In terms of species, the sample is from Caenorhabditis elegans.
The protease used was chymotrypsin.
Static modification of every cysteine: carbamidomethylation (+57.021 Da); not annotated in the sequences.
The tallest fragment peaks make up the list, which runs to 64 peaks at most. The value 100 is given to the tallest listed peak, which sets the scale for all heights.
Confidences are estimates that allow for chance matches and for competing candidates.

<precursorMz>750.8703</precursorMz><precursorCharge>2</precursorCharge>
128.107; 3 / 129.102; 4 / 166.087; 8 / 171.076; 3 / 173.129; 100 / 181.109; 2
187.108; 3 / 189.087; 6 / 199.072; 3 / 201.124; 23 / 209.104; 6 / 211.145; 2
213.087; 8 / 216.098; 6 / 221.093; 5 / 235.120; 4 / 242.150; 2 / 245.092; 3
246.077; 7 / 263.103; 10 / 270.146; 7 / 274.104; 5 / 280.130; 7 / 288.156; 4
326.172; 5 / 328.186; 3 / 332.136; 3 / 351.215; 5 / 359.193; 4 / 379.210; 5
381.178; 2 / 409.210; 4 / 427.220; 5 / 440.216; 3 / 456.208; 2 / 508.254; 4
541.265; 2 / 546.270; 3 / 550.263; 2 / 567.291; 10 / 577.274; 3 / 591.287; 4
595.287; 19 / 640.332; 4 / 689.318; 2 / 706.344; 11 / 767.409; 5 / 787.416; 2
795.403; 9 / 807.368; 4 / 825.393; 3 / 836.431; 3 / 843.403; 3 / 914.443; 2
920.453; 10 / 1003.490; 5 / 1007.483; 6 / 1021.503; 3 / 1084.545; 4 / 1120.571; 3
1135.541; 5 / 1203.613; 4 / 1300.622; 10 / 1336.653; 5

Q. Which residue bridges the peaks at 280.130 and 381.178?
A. The residue matching the gap of 101.048 is threonine (T), residue mass 101.048.

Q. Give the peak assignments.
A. {"y1 +F": 166.087, "y2 +N": 280.130, "y3 +T": 381.178, "y6 +PDL": 706.344, "y7 +H": 843.403, "y8 +A": 914.443, "y10 +GL": 1084.545, "y12 +SE": 1300.622, "b2 +SI": 201.124, "b3 +S": 288.156, "b8": 795.403, "b10 +PD": 1007.483, "b11 +L": 1120.571, "y2-NH3": 263.103, "y6-NH3": 689.318, "y7-H2O": 825.393, "b3-H2O": 270.146, "b5-H2O": 456.208, "b7-H2O": 640.332, "b12-H2O": 1203.613, "a2": 173.129, "a8": 767.409, "internal AH-CO": 181.109, "internal AH": 209.104, "internal PD": 213.087, "internal TN": 216.098, "internal HP": 235.120, "internal GLA": 242.150, "internal SEG": 274.104, "internal PDL": 326.172, "internal GLAH": 379.210, "internal PDLT": 427.220, "internal PDLTN": 541.265}

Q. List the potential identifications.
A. SISEGLAHPDLTNF
How sure: 99%

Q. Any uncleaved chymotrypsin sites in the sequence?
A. 2 in total, after L6 and L11.

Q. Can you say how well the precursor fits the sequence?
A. Calculation gives m/z 750.8701, hence an error of +0.3 ppm.

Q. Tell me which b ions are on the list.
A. b2, b3, b8, b10 and b11.